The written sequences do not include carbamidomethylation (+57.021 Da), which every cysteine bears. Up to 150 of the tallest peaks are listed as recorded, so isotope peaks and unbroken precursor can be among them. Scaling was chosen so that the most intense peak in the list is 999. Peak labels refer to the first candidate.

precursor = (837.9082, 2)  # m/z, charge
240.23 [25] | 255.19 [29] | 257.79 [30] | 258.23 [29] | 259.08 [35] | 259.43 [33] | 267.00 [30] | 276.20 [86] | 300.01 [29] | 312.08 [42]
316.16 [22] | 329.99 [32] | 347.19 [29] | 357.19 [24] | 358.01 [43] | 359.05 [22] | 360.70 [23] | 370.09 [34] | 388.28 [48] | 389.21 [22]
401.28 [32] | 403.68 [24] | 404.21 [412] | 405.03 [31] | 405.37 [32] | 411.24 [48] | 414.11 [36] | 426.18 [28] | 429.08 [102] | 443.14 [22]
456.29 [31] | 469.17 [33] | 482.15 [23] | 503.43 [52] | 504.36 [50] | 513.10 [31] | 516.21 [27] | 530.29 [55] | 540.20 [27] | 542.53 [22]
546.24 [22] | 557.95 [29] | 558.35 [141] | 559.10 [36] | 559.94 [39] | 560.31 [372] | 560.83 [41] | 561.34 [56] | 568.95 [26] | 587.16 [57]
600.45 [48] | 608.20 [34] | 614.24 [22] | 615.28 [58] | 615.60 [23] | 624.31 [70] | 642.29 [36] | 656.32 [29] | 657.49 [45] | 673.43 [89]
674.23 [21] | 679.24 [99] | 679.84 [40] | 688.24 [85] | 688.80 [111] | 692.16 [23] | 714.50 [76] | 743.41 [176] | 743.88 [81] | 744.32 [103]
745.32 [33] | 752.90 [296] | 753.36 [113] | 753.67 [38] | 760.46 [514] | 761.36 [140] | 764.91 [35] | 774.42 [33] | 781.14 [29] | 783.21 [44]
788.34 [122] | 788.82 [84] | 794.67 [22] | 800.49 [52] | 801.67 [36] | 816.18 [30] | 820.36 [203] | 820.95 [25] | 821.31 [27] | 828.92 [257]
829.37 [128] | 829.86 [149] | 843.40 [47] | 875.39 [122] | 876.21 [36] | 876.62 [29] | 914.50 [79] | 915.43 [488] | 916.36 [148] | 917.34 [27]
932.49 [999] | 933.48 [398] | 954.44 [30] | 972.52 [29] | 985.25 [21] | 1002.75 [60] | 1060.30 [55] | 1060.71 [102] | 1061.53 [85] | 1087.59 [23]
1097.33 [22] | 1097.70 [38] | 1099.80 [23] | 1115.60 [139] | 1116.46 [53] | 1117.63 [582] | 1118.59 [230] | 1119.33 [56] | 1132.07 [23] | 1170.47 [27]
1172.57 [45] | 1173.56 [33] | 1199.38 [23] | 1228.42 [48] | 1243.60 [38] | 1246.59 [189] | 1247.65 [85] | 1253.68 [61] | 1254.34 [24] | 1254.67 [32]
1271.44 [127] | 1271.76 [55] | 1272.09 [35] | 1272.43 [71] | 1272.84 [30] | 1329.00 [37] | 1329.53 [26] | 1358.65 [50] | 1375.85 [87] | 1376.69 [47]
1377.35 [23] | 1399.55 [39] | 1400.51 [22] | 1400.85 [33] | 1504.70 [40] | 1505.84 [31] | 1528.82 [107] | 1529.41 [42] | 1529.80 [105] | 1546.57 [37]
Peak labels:
- y2, 276.20
- y3, 347.19
- y4, 404.21
- y4 13C, 405.03
- b4-H2O, 411.24
- b4, 429.08
- y5, 503.43
- a5, 530.29
- b5-H2O, 540.20
- b5, 558.35
- y6, 560.31
- b6, 615.28
- y7, 673.43
- y14++, 688.24
- b7, 743.41
- y15-H2O++, 743.88
- y15++, 752.90
- y8, 760.46
- y8 13C, 761.36
- y16++, 788.34
- b8, 800.49
- parent-H2O++, 828.92
- y9, 875.39
- y9 13C, 876.21
- y10-H2O, 914.50
- b9, 915.43
- b9 13C, 916.36
- y10, 932.49
- y10 13C, 933.48
- y11, 1060.71
- y11 13C, 1061.53
- b11, 1115.60
- b11 13C, 1116.46
- y12, 1117.63
- y12 13C, 1118.59
- b12, 1172.57
- b12 13C, 1173.56
- y13, 1246.59
- y13 13C, 1247.65
- b13-H2O, 1253.68
- y14-NH3, 1358.65
- y14, 1375.85
- y14 13C, 1376.69
- y15, 1504.70
- y15 13C, 1505.84
- b16, 1528.82
Interpretation: VAEEEGKGDSLGVGAEK
Probability: 99%
Chemical formula: C69H115N19O29
Mass error: -5.3 ppm
Explained intensity: 63%
Bonds covered: 16 of 16
Precursor neutral mass: 1673.802 Da

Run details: Source species: Prymnesium parvum. The sample: strain: 12B1; material: lyophilized cell pellet; extract: tryptic peptides (urea/SDS lysate). The proteins underwent trypsin digestion. Spectra were acquired by CID fragmentation; the instrument was Orbitrap Fusion. Expect fragment mass errors of up to 0.5 m/z.